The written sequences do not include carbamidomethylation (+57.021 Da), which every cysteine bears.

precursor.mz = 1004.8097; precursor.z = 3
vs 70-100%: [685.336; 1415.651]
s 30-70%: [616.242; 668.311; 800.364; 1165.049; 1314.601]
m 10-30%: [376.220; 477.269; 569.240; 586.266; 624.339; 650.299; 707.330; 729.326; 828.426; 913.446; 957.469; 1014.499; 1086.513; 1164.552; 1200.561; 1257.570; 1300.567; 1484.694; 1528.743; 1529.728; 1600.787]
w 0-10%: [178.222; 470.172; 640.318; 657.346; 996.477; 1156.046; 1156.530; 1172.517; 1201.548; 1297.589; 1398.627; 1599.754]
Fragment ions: 376.22 [y_3+ +TQK], 477.27 [y_4+ +T], 624.34 [y_5+ +F], 828.43 [y_7+ +GF], 957.47 [y_8+ +E], 1086.51 [y_9+ +E], 1200.56 [y_10+ +N], 1257.57 [y_11+ +G], 1314.60 [y_12+ +G], 1415.65 [y_13+ +T], 1528.74 [y_14+ +I], 1599.75 [y_15+ +A], 1164.55 [y_22++], 586.27 [b_6+], 685.34 [b_7+ +V], 1172.52 [b_12+], 1300.57 [b_13+ +Q], 1484.69 [b_15+ +LA], 1297.59 [y_12-NH3+], 1398.63 [y_13-NH3+], 1156.05 [y_22-NH3++], 470.17 [b_5-NH3+], 569.24 [b_6-NH3+], 668.31 [b_7-NH3+], 657.35 [a_7+], 616.24 [int. PGDSMQ], 1165.05 [y_22++ isotope]
Ranked matches:
1) MGPSNVVPGDSMQLAITGGNEEGFFTTQK, 99%
Modifications: none | Calculated monoisotopic mass: 3011.4005 Da | Mass error: +2.3 ppm | Bonds covered: 16 of 28 | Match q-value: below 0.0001 | Residues whose order the peaks leave open: M1-V6, P8-M12, G23-F24, T27-K29

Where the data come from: The proteins were cleaved with trypsin. Fragmentation by HCD; spectra measured on Orbitrap Fusion Lumos.